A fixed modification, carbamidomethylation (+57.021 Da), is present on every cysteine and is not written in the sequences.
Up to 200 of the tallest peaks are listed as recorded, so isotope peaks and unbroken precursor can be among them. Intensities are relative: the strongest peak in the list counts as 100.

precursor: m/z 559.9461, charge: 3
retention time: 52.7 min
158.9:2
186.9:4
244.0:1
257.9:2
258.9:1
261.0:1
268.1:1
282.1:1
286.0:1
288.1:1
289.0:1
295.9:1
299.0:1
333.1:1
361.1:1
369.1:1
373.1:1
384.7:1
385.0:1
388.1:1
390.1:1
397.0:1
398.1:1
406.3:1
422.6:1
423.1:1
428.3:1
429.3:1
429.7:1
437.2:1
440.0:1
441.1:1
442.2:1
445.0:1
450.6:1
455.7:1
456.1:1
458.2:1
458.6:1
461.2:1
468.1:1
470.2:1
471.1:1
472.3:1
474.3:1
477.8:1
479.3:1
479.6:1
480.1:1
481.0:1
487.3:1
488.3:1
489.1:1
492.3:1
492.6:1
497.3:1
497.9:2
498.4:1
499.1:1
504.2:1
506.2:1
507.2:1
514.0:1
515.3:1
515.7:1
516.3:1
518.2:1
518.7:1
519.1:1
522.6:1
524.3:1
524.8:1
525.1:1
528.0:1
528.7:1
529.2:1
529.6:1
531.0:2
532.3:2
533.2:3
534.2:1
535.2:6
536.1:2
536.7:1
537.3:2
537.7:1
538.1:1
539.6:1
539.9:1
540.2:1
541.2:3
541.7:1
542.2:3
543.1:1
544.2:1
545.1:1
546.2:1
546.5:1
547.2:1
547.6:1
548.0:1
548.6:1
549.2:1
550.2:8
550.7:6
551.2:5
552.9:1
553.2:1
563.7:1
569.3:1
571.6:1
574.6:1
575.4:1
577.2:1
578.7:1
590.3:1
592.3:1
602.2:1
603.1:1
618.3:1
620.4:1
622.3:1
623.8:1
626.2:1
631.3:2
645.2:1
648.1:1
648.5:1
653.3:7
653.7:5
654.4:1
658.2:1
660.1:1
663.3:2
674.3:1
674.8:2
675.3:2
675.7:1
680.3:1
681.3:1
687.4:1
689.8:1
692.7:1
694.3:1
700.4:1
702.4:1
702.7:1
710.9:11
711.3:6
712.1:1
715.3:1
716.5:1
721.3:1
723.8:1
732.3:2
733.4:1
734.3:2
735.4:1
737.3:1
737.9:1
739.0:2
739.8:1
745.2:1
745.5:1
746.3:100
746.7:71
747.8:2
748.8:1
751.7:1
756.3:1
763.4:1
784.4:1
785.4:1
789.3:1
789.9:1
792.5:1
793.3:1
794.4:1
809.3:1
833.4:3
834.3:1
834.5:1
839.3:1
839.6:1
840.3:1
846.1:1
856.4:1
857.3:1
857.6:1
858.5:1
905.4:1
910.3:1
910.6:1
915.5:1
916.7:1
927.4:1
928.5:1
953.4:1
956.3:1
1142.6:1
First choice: SVADFRPAADAPDAFK (very strong, 99%)
Modifications: none
Formula: C75H112N20O24
Calculated mass: 1676.8158 Da
Mass error: +0.4 ppm
Cleavages seen: 3 of 15
Measured neutral mass: 1676.816 Da
Matched peaks: 186.9 [b2]; 542.2 [b11-H2O^2]; 653.3 [y12^2]; 710.9 [y13^2]; 746.3 [y14^2]

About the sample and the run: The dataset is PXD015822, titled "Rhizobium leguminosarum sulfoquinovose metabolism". Organism(s): Rhizobium cf. leguminosarum. Sample conditions: material: whole cell lysate; treatment: sulfoquinovose. Digestion enzyme: trypsin. The spectra come from LTQ Orbitrap Elite, and fragmentation was by CID. The fragment scans are low resolution (about ±0.5 m/z).